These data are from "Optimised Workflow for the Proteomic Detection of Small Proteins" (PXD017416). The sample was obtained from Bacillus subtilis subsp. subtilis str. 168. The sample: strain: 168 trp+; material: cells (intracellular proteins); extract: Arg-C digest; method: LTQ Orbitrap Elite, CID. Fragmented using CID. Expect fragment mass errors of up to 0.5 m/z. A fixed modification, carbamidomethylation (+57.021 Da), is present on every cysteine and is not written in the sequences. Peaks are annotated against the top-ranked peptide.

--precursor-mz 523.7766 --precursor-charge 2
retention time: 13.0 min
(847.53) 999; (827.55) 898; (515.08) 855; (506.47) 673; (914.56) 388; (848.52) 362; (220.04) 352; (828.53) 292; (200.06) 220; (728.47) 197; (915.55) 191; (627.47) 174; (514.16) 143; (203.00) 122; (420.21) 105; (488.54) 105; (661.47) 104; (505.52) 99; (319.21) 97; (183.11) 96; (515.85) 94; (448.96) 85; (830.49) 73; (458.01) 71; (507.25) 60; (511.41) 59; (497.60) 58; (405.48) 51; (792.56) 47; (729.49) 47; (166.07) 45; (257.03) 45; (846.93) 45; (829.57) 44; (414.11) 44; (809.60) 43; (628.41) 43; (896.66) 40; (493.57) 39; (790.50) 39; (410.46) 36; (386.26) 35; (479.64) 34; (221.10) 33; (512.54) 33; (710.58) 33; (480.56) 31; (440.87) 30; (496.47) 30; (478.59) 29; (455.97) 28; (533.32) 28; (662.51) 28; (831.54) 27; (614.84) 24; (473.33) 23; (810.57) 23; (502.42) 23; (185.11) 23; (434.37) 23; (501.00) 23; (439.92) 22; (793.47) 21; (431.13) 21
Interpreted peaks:
y2+ +SN: 220.04
y3+ +V: 319.21
y4+ +T: 420.21
y5+ +I: 533.32
y6+ +K: 661.47
y7+ +E: 790.50
y8+ +G: 847.53
y9++ +Q: 488.54
b2+ +AQ: 200.06
b4+ +GE: 386.26
b6+ +KI: 627.47
b7+ +T: 728.47
b8+ +V: 827.55
b9+ +S: 914.56
y8-NH3+: 830.49
b2-NH3+: 183.11
b8-H2O+: 809.60
b9-H2O++: 448.96
precursor-H2O++: 515.08
b6+ M+1: 628.41
y6+ M+1: 662.51
b7+ M+1: 729.49
b8+ M+1: 828.53
y8-NH3+ M+1: 831.54
y8+ M+1: 848.52
b9+ M+1: 915.55
Sequences that fit: {"AQGEKITVSN": "almost certain"}
Elemental formula: C43H75N13O17
Mass error: -1.7 ppm
Backbone bonds with an ion: 9 of 9
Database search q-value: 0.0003
Organism: Bacillus subtilis
Measured neutral mass: 1045.539 Da
Stretches of unproven order: none